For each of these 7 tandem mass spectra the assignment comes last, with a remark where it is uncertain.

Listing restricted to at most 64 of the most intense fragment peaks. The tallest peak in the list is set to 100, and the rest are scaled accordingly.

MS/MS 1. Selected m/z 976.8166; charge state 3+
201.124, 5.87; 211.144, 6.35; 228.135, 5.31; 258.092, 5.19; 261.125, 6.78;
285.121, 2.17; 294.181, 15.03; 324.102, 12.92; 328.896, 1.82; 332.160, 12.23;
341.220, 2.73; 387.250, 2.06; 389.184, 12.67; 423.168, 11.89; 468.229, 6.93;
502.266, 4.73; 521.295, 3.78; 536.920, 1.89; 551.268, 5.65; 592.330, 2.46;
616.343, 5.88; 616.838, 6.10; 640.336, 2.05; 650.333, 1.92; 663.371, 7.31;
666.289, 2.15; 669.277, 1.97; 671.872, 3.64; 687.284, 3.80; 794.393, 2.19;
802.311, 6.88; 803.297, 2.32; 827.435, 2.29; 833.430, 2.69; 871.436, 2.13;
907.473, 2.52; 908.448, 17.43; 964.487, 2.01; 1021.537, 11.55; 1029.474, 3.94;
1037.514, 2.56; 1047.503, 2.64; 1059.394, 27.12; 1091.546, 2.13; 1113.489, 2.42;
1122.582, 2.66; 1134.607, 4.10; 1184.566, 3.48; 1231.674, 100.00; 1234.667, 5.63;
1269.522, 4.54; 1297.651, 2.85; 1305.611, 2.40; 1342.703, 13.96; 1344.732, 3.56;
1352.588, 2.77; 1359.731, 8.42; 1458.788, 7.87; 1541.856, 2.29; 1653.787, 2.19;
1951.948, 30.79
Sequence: YC[+57.0215]VYTDPC[+57.0215]PITVVQPLLNMAASSLSK with an M+1 precursor
Confidence: 0.99
Species: Danio rerio | Observed mass: 2927.428 Da (M+1 peak) | Residues whose order the peaks leave open: Y1-C2, Y4-T5, P7-C8, P9-I10, T11-V12, N18-M19, S22-K26
Ions assigned:
201.124, 5.87 "int TV"; 211.144, 6.35 "int PI"; 228.135, 5.31 "int VQ"; 258.092, 5.19 "int PC[+57.0215]"; 261.125, 6.78 "unknown";
285.121, 2.17 "unknown"; 294.181, 15.03 "unknown"; 324.102, 12.92 "b2+"; 328.896, 1.82 "unknown"; 332.160, 12.23 "unknown";
341.220, 2.73 "int LLN"; 387.250, 2.06 "unknown"; 389.184, 12.67 "unknown"; 423.168, 11.89 "b3+"; 468.229, 6.93 "int PC[+57.0215]PI";
502.266, 4.73 "y10-H2O++"; 521.295, 3.78 "y5+"; 536.920, 1.89 "unknown"; 551.268, 5.65 "unknown"; 592.330, 2.46 "y6+";
616.343, 5.88 "y12++"; 616.838, 6.10 "unknown"; 640.336, 2.05 "unknown"; 650.333, 1.92 "unknown"; 663.371, 7.31 "y7+";
666.289, 2.15 "unknown"; 669.277, 1.97 "b5-H2O+"; 671.872, 3.64 "unknown"; 687.284, 3.80 "b5+"; 794.393, 2.19 "unknown";
802.311, 6.88 "b6+"; 803.297, 2.32 "unknown"; 827.435, 2.29 "unknown"; 833.430, 2.69 "unknown"; 871.436, 2.13 "unknown";
907.473, 2.52 "unknown"; 908.448, 17.43 "y9+"; 964.487, 2.01 "unknown"; 1021.537, 11.55 "y10+"; 1029.474, 3.94 "unknown";
1037.514, 2.56 "unknown"; 1047.503, 2.64 "unknown"; 1059.394, 27.12 "b8+"; 1091.546, 2.13 "unknown"; 1113.489, 2.42 "unknown";
1122.582, 2.66 "unknown"; 1134.607, 4.10 "y11+"; 1184.566, 3.48 "unknown"; 1231.674, 100.00 "y12+"; 1234.667, 5.63 "unknown";
1269.522, 4.54 "b10+"; 1297.651, 2.85 "unknown"; 1305.611, 2.40 "unknown"; 1342.703, 13.96 "y13-NH3+"; 1344.732, 3.56 "unknown";
1352.588, 2.77 "b11-H2O+"; 1359.731, 8.42 "y13+"; 1458.788, 7.87 "y14+"; 1541.856, 2.29 "unknown"; 1653.787, 2.19 "unknown";
1951.948, 30.79 "unknown"

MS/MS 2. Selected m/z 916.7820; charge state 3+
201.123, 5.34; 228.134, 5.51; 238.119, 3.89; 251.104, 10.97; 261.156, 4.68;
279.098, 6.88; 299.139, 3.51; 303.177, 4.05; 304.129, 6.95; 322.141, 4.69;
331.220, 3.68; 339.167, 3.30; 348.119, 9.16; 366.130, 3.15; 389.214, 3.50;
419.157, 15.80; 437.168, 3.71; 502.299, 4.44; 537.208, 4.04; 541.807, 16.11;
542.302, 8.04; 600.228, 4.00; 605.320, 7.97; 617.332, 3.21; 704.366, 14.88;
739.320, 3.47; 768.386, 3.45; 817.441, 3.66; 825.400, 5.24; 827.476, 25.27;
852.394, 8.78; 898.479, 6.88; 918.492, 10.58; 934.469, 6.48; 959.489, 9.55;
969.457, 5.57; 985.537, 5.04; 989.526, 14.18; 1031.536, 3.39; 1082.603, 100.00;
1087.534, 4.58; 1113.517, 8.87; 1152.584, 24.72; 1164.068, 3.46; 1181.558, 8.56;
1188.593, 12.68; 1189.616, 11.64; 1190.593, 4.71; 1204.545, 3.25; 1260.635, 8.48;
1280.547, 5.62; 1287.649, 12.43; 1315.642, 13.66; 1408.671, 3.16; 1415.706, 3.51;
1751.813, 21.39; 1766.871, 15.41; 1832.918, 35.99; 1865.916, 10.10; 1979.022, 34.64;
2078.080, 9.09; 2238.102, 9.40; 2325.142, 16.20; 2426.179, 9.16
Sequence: SSFTSC[+57.0215]VLVTEEHDTAIVVEPDRR with an M+1 precursor
Confidence: 0.90
Species: Danio rerio | Observed mass: 2747.324 Da (M+1 peak) | Residues whose order the peaks leave open: S1-F3, T10-E12, H13-D22
Ions assigned:
201.123, 5.34 "unknown"; 228.134, 5.51 "unknown"; 238.119, 3.89 "unknown"; 251.104, 10.97 "unknown"; 261.156, 4.68 "unknown";
279.098, 6.88 "unknown"; 299.139, 3.51 "unknown"; 303.177, 4.05 "unknown"; 304.129, 6.95 "b3-H2O+"; 322.141, 4.69 "b3+";
331.220, 3.68 "y2+"; 339.167, 3.30 "unknown"; 348.119, 9.16 "unknown"; 366.130, 3.15 "unknown"; 389.214, 3.50 "unknown";
419.157, 15.80 "unknown"; 437.168, 3.71 "unknown"; 502.299, 4.44 "unknown"; 537.208, 4.04 "unknown"; 541.807, 16.11 "unknown";
542.302, 8.04 "unknown"; 600.228, 4.00 "unknown"; 605.320, 7.97 "unknown"; 617.332, 3.21 "unknown"; 704.366, 14.88 "y12++";
739.320, 3.47 "unknown"; 768.386, 3.45 "unknown"; 817.441, 3.66 "unknown"; 825.400, 5.24 "unknown"; 827.476, 25.27 "unknown";
852.394, 8.78 "unknown"; 898.479, 6.88 "unknown"; 918.492, 10.58 "unknown"; 934.469, 6.48 "unknown"; 959.489, 9.55 "unknown";
969.457, 5.57 "unknown"; 985.537, 5.04 "unknown"; 989.526, 14.18 "unknown"; 1031.536, 3.39 "unknown"; 1082.603, 100.00 "unknown";
1087.534, 4.58 "unknown"; 1113.517, 8.87 "unknown"; 1152.584, 24.72 "unknown"; 1164.068, 3.46 "unknown"; 1181.558, 8.56 "unknown";
1188.593, 12.68 "unknown"; 1189.616, 11.64 "unknown"; 1190.593, 4.71 "unknown"; 1204.545, 3.25 "unknown"; 1260.635, 8.48 "unknown";
1280.547, 5.62 "unknown"; 1287.649, 12.43 "unknown"; 1315.642, 13.66 "unknown"; 1408.671, 3.16 "unknown"; 1415.706, 3.51 "unknown";
1751.813, 21.39 "unknown"; 1766.871, 15.41 "y15+"; 1832.918, 35.99 "unknown"; 1865.916, 10.10 "y16+"; 1979.022, 34.64 "y17+";
2078.080, 9.09 "y18+"; 2238.102, 9.40 "y19+"; 2325.142, 16.20 "y20+"; 2426.179, 9.16 "y21+"

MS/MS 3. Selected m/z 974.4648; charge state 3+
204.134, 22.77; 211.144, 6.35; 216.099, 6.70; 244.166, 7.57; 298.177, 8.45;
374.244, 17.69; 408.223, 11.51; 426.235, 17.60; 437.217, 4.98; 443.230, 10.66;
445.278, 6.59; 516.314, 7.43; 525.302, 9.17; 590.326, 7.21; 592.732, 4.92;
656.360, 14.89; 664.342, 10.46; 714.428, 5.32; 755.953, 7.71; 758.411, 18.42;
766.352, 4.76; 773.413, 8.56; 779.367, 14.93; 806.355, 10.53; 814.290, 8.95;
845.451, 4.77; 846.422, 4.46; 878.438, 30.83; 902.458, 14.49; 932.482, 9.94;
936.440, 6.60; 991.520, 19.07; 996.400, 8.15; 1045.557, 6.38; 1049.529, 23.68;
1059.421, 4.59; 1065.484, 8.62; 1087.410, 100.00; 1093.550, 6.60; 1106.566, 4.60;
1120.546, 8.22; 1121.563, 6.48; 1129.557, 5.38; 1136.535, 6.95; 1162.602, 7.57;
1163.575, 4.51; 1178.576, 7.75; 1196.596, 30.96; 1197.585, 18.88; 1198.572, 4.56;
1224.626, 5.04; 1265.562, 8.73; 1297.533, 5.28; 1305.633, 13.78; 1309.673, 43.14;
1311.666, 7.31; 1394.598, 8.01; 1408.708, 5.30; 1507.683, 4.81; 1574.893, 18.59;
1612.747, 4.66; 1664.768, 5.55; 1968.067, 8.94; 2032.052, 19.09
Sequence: NHEC[+57.0215]C[+57.0215]IC[+57.0215]IPLSQVIFFEEQAAGIGK with an M+1 precursor
Confidence: 0.99
Species: Danio rerio | Observed mass: 2920.373 Da (M+1 peak) | Residues whose order the peaks leave open: N1-I6, C7-I8, S11-V13, E18-Q19, G22-I23, G24-K25
Ions assigned:
204.134, 22.77 "y2+"; 211.144, 6.35 "int IP"; 216.099, 6.70 "int SQ"; 244.166, 7.57 "unknown"; 298.177, 8.45 "int PLS";
374.244, 17.69 "y4+"; 408.223, 11.51 "unknown"; 426.235, 17.60 "int PLSQ"; 437.217, 4.98 "unknown"; 443.230, 10.66 "unknown";
445.278, 6.59 "y5+"; 516.314, 7.43 "y6+"; 525.302, 9.17 "int PLSQV"; 590.326, 7.21 "unknown"; 592.732, 4.92 "b9++";
656.360, 14.89 "unknown"; 664.342, 10.46 "unknown"; 714.428, 5.32 "unknown"; 755.953, 7.71 "unknown"; 758.411, 18.42 "unknown";
766.352, 4.76 "unknown"; 773.413, 8.56 "y8+"; 779.367, 14.93 "unknown"; 806.355, 10.53 "b13++"; 814.290, 8.95 "b6+";
845.451, 4.77 "unknown"; 846.422, 4.46 "unknown"; 878.438, 30.83 "unknown"; 902.458, 14.49 "y9+"; 932.482, 9.94 "unknown";
936.440, 6.60 "b15++"; 991.520, 19.07 "unknown"; 996.400, 8.15 "unknown"; 1045.557, 6.38 "unknown"; 1049.529, 23.68 "y10+";
1059.421, 4.59 "a8+"; 1065.484, 8.62 "b17-H2O++"; 1087.410, 100.00 "b8+"; 1093.550, 6.60 "unknown"; 1106.566, 4.60 "unknown";
1120.546, 8.22 "unknown"; 1121.563, 6.48 "unknown"; 1129.557, 5.38 "unknown"; 1136.535, 6.95 "unknown"; 1162.602, 7.57 "unknown";
1163.575, 4.51 "unknown"; 1178.576, 7.75 "y11-H2O+"; 1196.596, 30.96 "y11+"; 1197.585, 18.88 "unknown"; 1198.572, 4.56 "unknown";
1224.626, 5.04 "unknown"; 1265.562, 8.73 "b21-NH3++"; 1297.533, 5.28 "b10+"; 1305.633, 13.78 "unknown"; 1309.673, 43.14 "y12+";
1311.666, 7.31 "unknown"; 1394.598, 8.01 "unknown"; 1408.708, 5.30 "unknown"; 1507.683, 4.81 "unknown"; 1574.893, 18.59 "unknown";
1612.747, 4.66 "unknown"; 1664.768, 5.55 "unknown"; 1968.067, 8.94 "unknown"; 2032.052, 19.09 "unknown"

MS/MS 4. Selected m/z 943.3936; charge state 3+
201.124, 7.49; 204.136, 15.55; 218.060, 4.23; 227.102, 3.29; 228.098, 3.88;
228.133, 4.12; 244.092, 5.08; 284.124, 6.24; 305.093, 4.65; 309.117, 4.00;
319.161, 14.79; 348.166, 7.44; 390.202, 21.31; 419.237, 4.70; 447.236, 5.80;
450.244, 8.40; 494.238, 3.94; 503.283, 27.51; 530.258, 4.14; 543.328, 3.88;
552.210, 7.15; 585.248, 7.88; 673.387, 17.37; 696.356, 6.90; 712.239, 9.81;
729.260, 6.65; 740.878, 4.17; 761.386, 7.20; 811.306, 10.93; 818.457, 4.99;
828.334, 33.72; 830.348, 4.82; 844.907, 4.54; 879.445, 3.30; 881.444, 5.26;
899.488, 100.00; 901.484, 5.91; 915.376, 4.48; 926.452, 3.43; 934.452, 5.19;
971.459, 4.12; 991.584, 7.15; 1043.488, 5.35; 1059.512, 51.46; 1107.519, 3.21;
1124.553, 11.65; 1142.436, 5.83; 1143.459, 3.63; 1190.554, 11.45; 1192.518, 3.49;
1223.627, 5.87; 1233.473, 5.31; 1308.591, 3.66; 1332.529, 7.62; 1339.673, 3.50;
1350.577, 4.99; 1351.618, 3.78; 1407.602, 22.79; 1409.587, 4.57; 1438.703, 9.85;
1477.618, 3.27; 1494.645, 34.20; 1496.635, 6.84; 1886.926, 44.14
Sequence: QDPNNC[+57.0215]VSTGC[+57.0215]VSGC[+57.0215]MC[+57.0215]PEGLLADGK with an M+2 precursor
Confidence: 0.99
Species: Danio rerio | Observed mass: 2827.159 Da (M+2 peak) | Residues whose order the peaks leave open: Q1-D2, P3-C6, T9-C11, P18-E19, G20-L21, G25-K26
Ions assigned:
201.124, 7.49 "unknown"; 204.136, 15.55 "y2+"; 218.060, 4.23 "int GC[+57.0215]"; 227.102, 3.29 "int PE"; 228.098, 3.88 "unknown";
228.133, 4.12 "unknown"; 244.092, 5.08 "b2+"; 284.124, 6.24 "int PEG"; 305.093, 4.65 "int SGC[+57.0215]"; 309.117, 4.00 "unknown";
319.161, 14.79 "y3+"; 348.166, 7.44 "unknown"; 390.202, 21.31 "y4+"; 419.237, 4.70 "unknown"; 447.236, 5.80 "unknown";
450.244, 8.40 "y9++"; 494.238, 3.94 "unknown"; 503.283, 27.51 "y5+"; 530.258, 4.14 "y10++"; 543.328, 3.88 "unknown";
552.210, 7.15 "b5-NH3+"; 585.248, 7.88 "int PNNC[+57.0215]V"; 673.387, 17.37 "y7+"; 696.356, 6.90 "unknown"; 712.239, 9.81 "b6-NH3+";
729.260, 6.65 "b6+"; 740.878, 4.17 "unknown"; 761.386, 7.20 "unknown"; 811.306, 10.93 "b7-NH3+"; 818.457, 4.99 "unknown";
828.334, 33.72 "b7+"; 830.348, 4.82 "unknown"; 844.907, 4.54 "unknown"; 879.445, 3.30 "unknown"; 881.444, 5.26 "unknown";
899.488, 100.00 "y9+"; 901.484, 5.91 "unknown"; 915.376, 4.48 "b8+"; 926.452, 3.43 "unknown"; 934.452, 5.19 "unknown";
971.459, 4.12 "unknown"; 991.584, 7.15 "unknown"; 1043.488, 5.35 "unknown"; 1059.512, 51.46 "y10+"; 1107.519, 3.21 "unknown";
1124.553, 11.65 "unknown"; 1142.436, 5.83 "unknown"; 1143.459, 3.63 "unknown"; 1190.554, 11.45 "y11+"; 1192.518, 3.49 "unknown";
1223.627, 5.87 "unknown"; 1233.473, 5.31 "b11+"; 1308.591, 3.66 "unknown"; 1332.529, 7.62 "b12+"; 1339.673, 3.50 "unknown";
1350.577, 4.99 "y12+"; 1351.618, 3.78 "unknown"; 1407.602, 22.79 "y13+"; 1409.587, 4.57 "unknown"; 1438.703, 9.85 "unknown";
1477.618, 3.27 "y14-NH3+"; 1494.645, 34.20 "y14+"; 1496.635, 6.84 "unknown"; 1886.926, 44.14 "unknown"

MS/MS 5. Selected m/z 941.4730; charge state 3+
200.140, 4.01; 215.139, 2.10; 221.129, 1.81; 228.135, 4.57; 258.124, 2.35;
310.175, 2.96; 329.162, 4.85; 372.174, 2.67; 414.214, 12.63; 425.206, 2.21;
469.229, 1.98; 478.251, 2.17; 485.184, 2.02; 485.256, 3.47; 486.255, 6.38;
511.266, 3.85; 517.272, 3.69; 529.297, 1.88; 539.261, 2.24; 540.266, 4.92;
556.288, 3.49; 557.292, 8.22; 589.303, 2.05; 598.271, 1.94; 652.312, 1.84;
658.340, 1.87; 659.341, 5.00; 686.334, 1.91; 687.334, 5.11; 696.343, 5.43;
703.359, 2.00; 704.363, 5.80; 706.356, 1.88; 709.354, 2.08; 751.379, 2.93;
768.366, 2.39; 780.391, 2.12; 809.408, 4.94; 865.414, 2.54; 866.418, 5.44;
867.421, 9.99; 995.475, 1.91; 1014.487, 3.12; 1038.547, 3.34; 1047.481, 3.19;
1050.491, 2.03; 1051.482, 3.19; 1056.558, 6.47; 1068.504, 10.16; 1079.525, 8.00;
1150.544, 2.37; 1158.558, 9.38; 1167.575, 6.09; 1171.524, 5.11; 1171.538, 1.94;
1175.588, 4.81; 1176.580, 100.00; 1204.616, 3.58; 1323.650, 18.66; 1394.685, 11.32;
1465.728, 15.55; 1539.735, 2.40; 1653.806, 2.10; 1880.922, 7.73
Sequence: EIEIQTDKVPEEELVQMTMVETTK with an M+2 precursor
Confidence: 0.90
Species: Danio rerio | Observed mass: 2821.397 Da (M+2 peak) | Residues whose order the peaks leave open: E1-E3, Q5-V9, P10-E12, E13-L14, T18-V20, E21-K24
Ions assigned:
200.140, 4.01 "unknown"; 215.139, 2.10 "a2+"; 221.129, 1.81 "unknown"; 228.135, 4.57 "unknown"; 258.124, 2.35 "unknown";
310.175, 2.96 "unknown"; 329.162, 4.85 "unknown"; 372.174, 2.67 "b3+"; 414.214, 12.63 "unknown"; 425.206, 2.21 "unknown";
469.229, 1.98 "unknown"; 478.251, 2.17 "y4+"; 485.184, 2.02 "int PEEE"; 485.256, 3.47 "b4+"; 486.255, 6.38 "unknown";
511.266, 3.85 "unknown"; 517.272, 3.69 "unknown"; 529.297, 1.88 "unknown"; 539.261, 2.24 "unknown"; 540.266, 4.92 "unknown";
556.288, 3.49 "unknown"; 557.292, 8.22 "unknown"; 589.303, 2.05 "unknown"; 598.271, 1.94 "int PEEEL"; 652.312, 1.84 "unknown";
658.340, 1.87 "unknown"; 659.341, 5.00 "unknown"; 686.334, 1.91 "unknown"; 687.334, 5.11 "unknown"; 696.343, 5.43 "b6-H2O+";
703.359, 2.00 "unknown"; 704.363, 5.80 "unknown"; 706.356, 1.88 "b12++"; 709.354, 2.08 "unknown"; 751.379, 2.93 "unknown";
768.366, 2.39 "unknown"; 780.391, 2.12 "unknown"; 809.408, 4.94 "y7+"; 865.414, 2.54 "unknown"; 866.418, 5.44 "unknown";
867.421, 9.99 "unknown"; 995.475, 1.91 "unknown"; 1014.487, 3.12 "unknown"; 1038.547, 3.34 "b9-H2O+"; 1047.481, 3.19 "unknown";
1050.491, 2.03 "y9-H2O+"; 1051.482, 3.19 "y9-NH3+"; 1056.558, 6.47 "b9+"; 1068.504, 10.16 "y9+"; 1079.525, 8.00 "unknown";
1150.544, 2.37 "y10-NH3+"; 1158.558, 9.38 "unknown"; 1167.575, 6.09 "y10+"; 1171.524, 5.11 "unknown"; 1171.538, 1.94 "unknown";
1175.588, 4.81 "unknown"; 1176.580, 100.00 "unknown"; 1204.616, 3.58 "unknown"; 1323.650, 18.66 "unknown"; 1394.685, 11.32 "b12-NH3+";
1465.728, 15.55 "unknown"; 1539.735, 2.40 "unknown"; 1653.806, 2.10 "b14+"; 1880.922, 7.73 "b16+"

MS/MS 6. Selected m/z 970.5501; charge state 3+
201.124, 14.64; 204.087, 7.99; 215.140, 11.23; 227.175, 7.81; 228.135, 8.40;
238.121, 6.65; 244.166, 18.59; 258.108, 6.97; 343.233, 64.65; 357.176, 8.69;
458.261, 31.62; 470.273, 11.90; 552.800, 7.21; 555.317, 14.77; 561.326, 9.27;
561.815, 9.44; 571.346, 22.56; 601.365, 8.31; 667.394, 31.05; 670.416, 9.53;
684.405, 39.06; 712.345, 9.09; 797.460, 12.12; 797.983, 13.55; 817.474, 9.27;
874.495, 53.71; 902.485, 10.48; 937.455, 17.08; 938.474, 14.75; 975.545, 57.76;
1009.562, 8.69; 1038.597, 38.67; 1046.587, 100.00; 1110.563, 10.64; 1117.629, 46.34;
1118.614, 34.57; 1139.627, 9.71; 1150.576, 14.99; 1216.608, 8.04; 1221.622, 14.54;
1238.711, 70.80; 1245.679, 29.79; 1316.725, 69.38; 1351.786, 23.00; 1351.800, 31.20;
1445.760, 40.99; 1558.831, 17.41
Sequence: NK[+57.0215]GLLTPGTSLVLLEAQAATGFVIDPVK
Confidence: 0.65
Observed mass: 2908.628 Da
Ions assigned:
201.124, 14.64 "int SL"; 204.087, 7.99 "unknown"; 215.140, 11.23 "int LT"; 227.175, 7.81 "int LL"; 228.135, 8.40 "unknown";
238.121, 6.65 "unknown"; 244.166, 18.59 "unknown"; 258.108, 6.97 "unknown"; 343.233, 64.65 "y3+"; 357.176, 8.69 "int TPGT";
458.261, 31.62 "y4+"; 470.273, 11.90 "b4+"; 552.800, 7.21 "unknown"; 555.317, 14.77 "int PGTSLV"; 561.326, 9.27 "b11-H2O++";
561.815, 9.44 "b11-NH3++"; 571.346, 22.56 "y5+"; 601.365, 8.31 "unknown"; 667.394, 31.05 "b13-H2O++"; 670.416, 9.53 "y6+";
684.405, 39.06 "b6+"; 712.345, 9.09 "unknown"; 797.460, 12.12 "b15++"; 797.983, 13.55 "unknown"; 817.474, 9.27 "y7+";
874.495, 53.71 "y8+"; 902.485, 10.48 "unknown"; 937.455, 17.08 "unknown"; 938.474, 14.75 "unknown"; 975.545, 57.76 "y9+";
1009.562, 8.69 "b20-H2O++"; 1038.597, 38.67 "unknown"; 1046.587, 100.00 "y10+"; 1110.563, 10.64 "unknown"; 1117.629, 46.34 "y11+";
1118.614, 34.57 "unknown"; 1139.627, 9.71 "b11+"; 1150.576, 14.99 "unknown"; 1216.608, 8.04 "unknown"; 1221.622, 14.54 "unknown";
1238.711, 70.80 "b12+"; 1245.679, 29.79 "y12+"; 1316.725, 69.38 "y13+"; 1351.786, 23.00 "unknown"; 1351.800, 31.20 "b13+";
1445.760, 40.99 "y14+"; 1558.831, 17.41 "y15+"

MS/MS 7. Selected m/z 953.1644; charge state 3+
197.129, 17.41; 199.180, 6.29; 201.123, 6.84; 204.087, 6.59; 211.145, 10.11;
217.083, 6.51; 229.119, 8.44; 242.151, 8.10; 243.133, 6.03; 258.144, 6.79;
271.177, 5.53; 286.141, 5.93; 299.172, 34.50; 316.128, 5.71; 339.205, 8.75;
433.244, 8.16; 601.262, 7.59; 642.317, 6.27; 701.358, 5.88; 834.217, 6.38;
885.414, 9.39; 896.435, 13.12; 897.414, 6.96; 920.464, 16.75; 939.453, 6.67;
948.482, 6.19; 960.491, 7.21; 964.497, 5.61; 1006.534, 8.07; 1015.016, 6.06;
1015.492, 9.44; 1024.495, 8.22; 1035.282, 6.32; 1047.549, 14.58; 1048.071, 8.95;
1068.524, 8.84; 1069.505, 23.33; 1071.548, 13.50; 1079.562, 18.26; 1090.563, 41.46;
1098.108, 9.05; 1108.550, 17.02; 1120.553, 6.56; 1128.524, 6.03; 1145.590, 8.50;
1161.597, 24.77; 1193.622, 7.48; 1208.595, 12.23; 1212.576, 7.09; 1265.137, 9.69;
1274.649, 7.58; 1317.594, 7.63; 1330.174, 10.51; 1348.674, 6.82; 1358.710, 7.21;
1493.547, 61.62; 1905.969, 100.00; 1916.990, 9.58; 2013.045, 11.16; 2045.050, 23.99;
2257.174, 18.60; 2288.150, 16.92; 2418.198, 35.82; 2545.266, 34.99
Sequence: VPLQEFENLQN[+0.9840]LRPLDEC[+57.0215]LIGQTK with an M+2 precursor
Confidence: 0.35
Also possible: VGEWEVIQESGTTLRPLWGPGLTGM[+15.9949]K - 0.20; VPLQEFENLQNLRPLDEC[+57.0215]LIGQTK with an M+3 precursor - 0.10; VPLQEFENLQ[+0.9840]NLRPLDEC[+57.0215]LIGQTK with an M+2 precursor - 0.10
Observed mass: 2856.471 Da (M+2 peak)
Ions assigned, assuming the first:
197.129, 17.41 "b2+"; 199.180, 6.29 "unknown"; 201.123, 6.84 "unknown"; 204.087, 6.59 "unknown"; 211.145, 10.11 "unknown";
217.083, 6.51 "unknown"; 229.119, 8.44 "unknown"; 242.151, 8.10 "unknown"; 243.133, 6.03 "unknown"; 258.144, 6.79 "unknown";
271.177, 5.53 "unknown"; 286.141, 5.93 "unknown"; 299.172, 34.50 "unknown"; 316.128, 5.71 "unknown"; 339.205, 8.75 "unknown";
433.244, 8.16 "y4+"; 601.262, 7.59 "unknown"; 642.317, 6.27 "unknown"; 701.358, 5.88 "unknown"; 834.217, 6.38 "unknown";
885.414, 9.39 "unknown"; 896.435, 13.12 "unknown"; 897.414, 6.96 "unknown"; 920.464, 16.75 "unknown"; 939.453, 6.67 "b8-H2O+";
948.482, 6.19 "y8+"; 960.491, 7.21 "unknown"; 964.497, 5.61 "unknown"; 1006.534, 8.07 "unknown"; 1015.016, 6.06 "unknown";
1015.492, 9.44 "unknown"; 1024.495, 8.22 "unknown"; 1035.282, 6.32 "unknown"; 1047.549, 14.58 "unknown"; 1048.071, 8.95 "unknown";
1068.524, 8.84 "unknown"; 1069.505, 23.33 "unknown"; 1071.548, 13.50 "y18++"; 1079.562, 18.26 "unknown"; 1090.563, 41.46 "unknown";
1098.108, 9.05 "unknown"; 1108.550, 17.02 "unknown"; 1120.553, 6.56 "unknown"; 1128.524, 6.03 "unknown"; 1145.590, 8.50 "unknown";
1161.597, 24.77 "unknown"; 1193.622, 7.48 "unknown"; 1208.595, 12.23 "unknown"; 1212.576, 7.09 "unknown"; 1265.137, 9.69 "unknown";
1274.649, 7.58 "unknown"; 1317.594, 7.63 "unknown"; 1330.174, 10.51 "y22++"; 1348.674, 6.82 "unknown"; 1358.710, 7.21 "unknown";
1493.547, 61.62 "unknown"; 1905.969, 100.00 "unknown"; 1916.990, 9.58 "unknown"; 2013.045, 11.16 "y17+"; 2045.050, 23.99 "unknown";
2257.174, 18.60 "unknown"; 2288.150, 16.92 "unknown"; 2418.198, 35.82 "y20+"; 2545.266, 34.99 "unknown"

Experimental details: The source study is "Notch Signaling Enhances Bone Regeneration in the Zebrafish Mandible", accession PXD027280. Derived from Danio rerio. For digestion, trypsin was used. Acquired on Q Exactive HF. Fragment m/z values are singly charged equivalents where a charge could be assigned, and as recorded otherwise.